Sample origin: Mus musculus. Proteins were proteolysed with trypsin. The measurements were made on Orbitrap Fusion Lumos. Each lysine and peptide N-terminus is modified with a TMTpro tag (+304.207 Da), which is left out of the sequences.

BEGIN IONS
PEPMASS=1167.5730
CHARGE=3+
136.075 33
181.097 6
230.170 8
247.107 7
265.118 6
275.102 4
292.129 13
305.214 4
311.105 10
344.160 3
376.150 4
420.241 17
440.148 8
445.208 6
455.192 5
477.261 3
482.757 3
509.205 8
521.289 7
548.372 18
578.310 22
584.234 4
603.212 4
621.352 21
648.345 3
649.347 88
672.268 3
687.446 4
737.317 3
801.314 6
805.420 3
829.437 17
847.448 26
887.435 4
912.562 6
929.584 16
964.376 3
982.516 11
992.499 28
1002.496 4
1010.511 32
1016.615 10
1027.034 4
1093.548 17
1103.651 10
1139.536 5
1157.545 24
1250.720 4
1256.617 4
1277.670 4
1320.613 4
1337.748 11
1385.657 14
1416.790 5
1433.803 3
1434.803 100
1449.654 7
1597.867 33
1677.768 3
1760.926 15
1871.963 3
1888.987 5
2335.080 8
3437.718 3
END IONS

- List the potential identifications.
  DTGAPTYM[Oxidation]YEYQYYPSFSSPQRPK
Chance of being right: 0.99

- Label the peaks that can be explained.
  1434.803 = y10; 649.347 = b4; 1597.867 = y11; 136.075 = immonium Y; 1010.511 = b7; 992.499 = b7-H2O; 847.448 = b6; 1157.545 = b8; 578.310 = b3; 621.352 = a4; 548.372 = y2; 829.437 = b6-H2O; 1093.548 = b8-CH4SO; 420.241 = b1; 929.584 = y5; 1760.926 = y12; 1385.657 = b10-CH4SO; 292.129 = int(YQ); 982.516 = a7; 1337.748 = y9; 1103.651 = y7; 311.105 = int(YM[Oxidation]); 1016.615 = y6; 509.205 = int(PTYM[Oxidation]); 440.148 = int(M[Oxidation]YE); 1449.654 = b10; 247.107 = int(TY-H2O); 521.289 = b2; 801.314 = int(PTYM[Oxidation]YE); 265.118 = int(TY); 912.562 = y5-NH3; 1888.987 = y13; 455.192 = int(YQY); 1416.790 = y10-H2O; 1139.536 = b8-H2O; 1250.720 = y8; 1320.613 = b9; 305.214 = cleaved tag; 1256.617 = b9-CH4SO; 603.212 = int(YM[Oxidation]YE); 584.234 = int(YEYQ); 687.446 = y3-NH3; 1871.963 = y13-NH3; 672.268 = int(PTYM[Oxidation]Y)

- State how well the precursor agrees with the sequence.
  Expected m/z 1167.5703; deviation +2.3 ppm.

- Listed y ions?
  y2, y5, y6, y7, y8, y9, y10, y11, y12 and y13.

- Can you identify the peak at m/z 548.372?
  m/z 548.372 represents y2, namely the last 2 residues (PK), charge 1+.